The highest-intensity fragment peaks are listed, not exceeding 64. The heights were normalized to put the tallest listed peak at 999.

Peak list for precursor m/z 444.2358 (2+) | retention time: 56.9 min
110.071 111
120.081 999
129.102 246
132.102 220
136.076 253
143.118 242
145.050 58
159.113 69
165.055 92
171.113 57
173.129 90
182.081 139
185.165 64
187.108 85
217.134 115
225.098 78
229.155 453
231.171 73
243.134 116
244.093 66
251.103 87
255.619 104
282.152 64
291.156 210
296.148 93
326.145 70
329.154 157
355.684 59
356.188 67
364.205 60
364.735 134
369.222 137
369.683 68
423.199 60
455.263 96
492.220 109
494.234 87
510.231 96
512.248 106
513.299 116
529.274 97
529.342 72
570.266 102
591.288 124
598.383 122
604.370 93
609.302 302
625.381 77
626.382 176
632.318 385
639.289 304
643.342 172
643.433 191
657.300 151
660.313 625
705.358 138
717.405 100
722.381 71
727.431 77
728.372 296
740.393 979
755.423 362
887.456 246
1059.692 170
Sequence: FPTSHSVL
Probability: 99%
Modifications: none; Elemental formula: C41H62N10O12; Monoisotopic mass: 886.4549 Da; From protein: Tetratricopeptide repeat protein 7A (TTC7A, Q9ULT0); Protein positions: 741-748; Taxon: Homo sapiens; Neutral mass: 886.457 Da; Stretches of unproven order: T3-S4
Identified fragments: 110.07 = imm H, 120.08 = imm F, 132.10 = y1+, 217.13 = a2+, 231.17 = y2+, 326.15 = internal TSH, 329.15 = b6++, 369.68 = b7-H2O++, 423.20 = internal PTSH, 455.26 = y4+, 510.23 = internal PTSHS, 570.27 = b5+, 609.30 = internal PTSHSV, 639.29 = b6-H2O+, 643.34 = y6+, 657.30 = b6+, 722.38 = y7-H2O+, 740.39 = y7+

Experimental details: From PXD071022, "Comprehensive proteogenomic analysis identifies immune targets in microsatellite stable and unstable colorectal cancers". Taxonomy: Homo sapiens. The sample: material: primary tumor tissue (colon); clinical group: colorectal adenocarcinoma; extract: HLA class I peptides (W6/32 immunoprecipitation). The peptides were not produced by a protease digestion step. Instrument for these spectra: Orbitrap Ascend.